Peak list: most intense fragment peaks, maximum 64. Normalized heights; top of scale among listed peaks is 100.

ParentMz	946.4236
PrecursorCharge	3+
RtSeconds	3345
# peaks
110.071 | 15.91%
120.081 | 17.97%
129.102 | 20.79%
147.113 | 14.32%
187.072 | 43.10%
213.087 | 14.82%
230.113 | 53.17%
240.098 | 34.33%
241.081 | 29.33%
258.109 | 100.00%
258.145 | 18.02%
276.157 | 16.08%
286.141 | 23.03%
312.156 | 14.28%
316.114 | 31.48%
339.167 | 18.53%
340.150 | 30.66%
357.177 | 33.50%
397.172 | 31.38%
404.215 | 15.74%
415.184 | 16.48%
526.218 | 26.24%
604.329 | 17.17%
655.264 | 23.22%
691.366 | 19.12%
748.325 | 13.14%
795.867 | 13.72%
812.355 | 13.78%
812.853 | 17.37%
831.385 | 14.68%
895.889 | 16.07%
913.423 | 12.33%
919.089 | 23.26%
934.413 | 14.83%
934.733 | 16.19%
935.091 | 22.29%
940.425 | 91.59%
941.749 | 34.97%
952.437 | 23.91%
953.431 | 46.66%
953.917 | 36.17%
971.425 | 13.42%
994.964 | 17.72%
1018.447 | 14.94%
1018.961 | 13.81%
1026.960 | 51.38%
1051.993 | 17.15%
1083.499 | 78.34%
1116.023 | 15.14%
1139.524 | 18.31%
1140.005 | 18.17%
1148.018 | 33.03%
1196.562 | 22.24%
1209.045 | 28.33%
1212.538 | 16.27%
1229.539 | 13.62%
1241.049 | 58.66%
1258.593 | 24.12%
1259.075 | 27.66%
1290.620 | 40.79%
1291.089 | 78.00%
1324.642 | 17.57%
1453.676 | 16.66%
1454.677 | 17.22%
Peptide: QEVGEELFDEAHEQLMNM(ox)SSLQEK (prob. 0.95)
Modifications: oxidation on M18 | Formula: C118H185N31O46S2 | Calculated mass: 2836.2531 Da | Precursor mass error: -1.5 ppm | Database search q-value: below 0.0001 | Measured neutral mass: 2836.249 Da
Peak annotations: 110.07: Imm-H | 120.08: Imm-F | 129.10: y1-H2O+ | 147.11: y1+ | 187.07: GE internal | 230.11: a2+ | 240.10: b2-H2O+ | 241.08: b2-NH3+ | 258.11: b2+ | 258.15: y2-H2O+ | 276.16: y2+ | 286.14: EVG internal | 316.11: GEE internal | 339.17: b3-H2O+ | 340.15: b3-NH3+ | 357.18: b3+ | 397.17: b4-NH3+ | 404.22: y3+ | 415.18: EVGE internal | 526.22: b5-NH3+ | 604.33: y5+ | 655.26: b6-NH3+ | 691.37: y6+ | 748.33: b13-H2O++ | 795.87: y13++ | 812.36: b14-H2O++ | 812.85: b14-NH3++ | 831.39: y14++ | 895.89: y15++ | 934.41: y8-H2O+ | 940.43: parent-H2O+++ | 952.44: y8+ | 953.43: y16++ | 1018.45: y17-NH3++ | 1026.96: y17++ | 1083.50: y9+ | 1116.02: y19-CH4SO++ | 1139.52: y19-NH3++ | 1148.02: y19++ | 1196.56: y10+ | 1209.05: y21-CH4SO++ | 1212.54: y20++ | 1229.54: b11-H2O+ | 1241.05: y21++ | 1324.64: y11+ | 1453.68: y12+ | 1454.68: y12+ M+1

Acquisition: The material is from Scophthalmus maximus. Sample conditions: material: liver lipid droplets; time: 48 hours post-injection; treatment: PBS injection (control). Enzymatic digestion was performed using trypsin. Peptides were fragmented with HCD and the spectra were recorded on Q Exactive HF.